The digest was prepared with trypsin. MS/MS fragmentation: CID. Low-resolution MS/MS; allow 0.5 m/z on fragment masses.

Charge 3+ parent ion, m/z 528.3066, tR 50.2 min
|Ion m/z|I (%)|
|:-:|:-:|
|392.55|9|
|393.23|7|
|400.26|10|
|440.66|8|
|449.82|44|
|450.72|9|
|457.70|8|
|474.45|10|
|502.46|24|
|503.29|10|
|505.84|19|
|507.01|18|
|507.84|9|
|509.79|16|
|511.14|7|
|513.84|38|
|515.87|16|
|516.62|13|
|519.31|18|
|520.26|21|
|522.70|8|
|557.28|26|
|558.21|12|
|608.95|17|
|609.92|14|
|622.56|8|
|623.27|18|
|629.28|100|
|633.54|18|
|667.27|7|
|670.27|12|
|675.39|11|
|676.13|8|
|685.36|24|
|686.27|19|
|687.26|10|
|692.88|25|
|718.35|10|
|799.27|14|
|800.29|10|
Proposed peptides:
  KELEE[Carbamidomethyl]IVQPIISK (prob. 0.20)
  [Carbamidomethyl]-KELEEIVQPIISK (prob. 0.15)
  another sequence or form (prob. 0.65)
The fragments leave the site open.
Assignments (first sequence):
mz,ion
393.23,y7 2+
400.26,b6 2+
513.84,b8 2+
557.28,y5
558.21,y5 M+1
675.39,b11 2+
685.36,y6
799.27,b6
800.29,b6 M+1